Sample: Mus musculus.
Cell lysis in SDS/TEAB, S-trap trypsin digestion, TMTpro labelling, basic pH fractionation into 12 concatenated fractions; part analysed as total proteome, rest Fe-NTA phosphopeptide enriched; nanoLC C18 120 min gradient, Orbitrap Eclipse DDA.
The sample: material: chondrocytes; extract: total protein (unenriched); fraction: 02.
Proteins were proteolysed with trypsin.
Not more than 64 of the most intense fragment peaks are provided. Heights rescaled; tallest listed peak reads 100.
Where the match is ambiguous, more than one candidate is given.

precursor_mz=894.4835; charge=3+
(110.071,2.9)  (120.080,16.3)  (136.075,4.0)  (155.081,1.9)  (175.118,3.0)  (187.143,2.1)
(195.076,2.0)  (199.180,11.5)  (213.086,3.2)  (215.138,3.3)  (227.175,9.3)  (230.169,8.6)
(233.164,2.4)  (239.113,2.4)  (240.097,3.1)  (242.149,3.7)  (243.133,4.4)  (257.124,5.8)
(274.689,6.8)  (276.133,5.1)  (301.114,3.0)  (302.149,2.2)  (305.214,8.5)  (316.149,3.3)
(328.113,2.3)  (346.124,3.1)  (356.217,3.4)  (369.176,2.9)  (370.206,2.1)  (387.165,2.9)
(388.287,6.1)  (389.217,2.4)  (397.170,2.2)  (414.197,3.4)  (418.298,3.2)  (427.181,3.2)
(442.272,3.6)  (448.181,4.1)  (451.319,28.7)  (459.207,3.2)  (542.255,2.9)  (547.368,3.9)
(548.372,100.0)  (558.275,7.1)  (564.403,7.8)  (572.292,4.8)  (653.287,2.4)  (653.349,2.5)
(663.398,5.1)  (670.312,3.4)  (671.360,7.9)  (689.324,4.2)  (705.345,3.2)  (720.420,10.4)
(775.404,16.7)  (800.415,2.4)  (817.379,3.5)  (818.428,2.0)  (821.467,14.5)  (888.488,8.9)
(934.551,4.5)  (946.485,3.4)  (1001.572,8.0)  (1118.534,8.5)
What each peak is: y2 548.372, y1 451.319, imm F 120.080, y5 821.467, a2 199.180, y4 720.420, b2 227.175, tag ion 305.214, b10 1118.534, b6 671.360, y2++ 274.689, int(QQ) 257.124, int(FQ) 276.133, y3 663.398, b5 572.292, y6 934.551, int(LE) 243.133, int(FQGD) 448.181, int(IQ) 242.149, b3 356.217, b8 946.485, int(QGDI) 414.197, int(TDV) 316.149, int(IT) 215.138, int(DP) 213.086, int(LETD) 459.207, int(ETD) 346.124, int(QGD) 301.114, b6-H2O 653.349, b7-H2O 800.415, int(QFL) 389.217, int(ETD-H2O) 328.113, int(IT-CO) 187.143, int(IQQ) 370.206, b7 818.428
Interpretation: ILETDVFQGDIQQFLITGDPK(+304.21)
Confidence: confident, 99%
Modified residues: a TMTpro tag on K21; Chemical formula: C116[13C]7H194N26[15N]2O38; Explained intensity: 70%; Bonds covered: 13 of 20; Protein: Collagen alpha-1(XI) chain (Col11a1, Q61245); Species: Mus musculus; Neutral mass: 2680.429 Da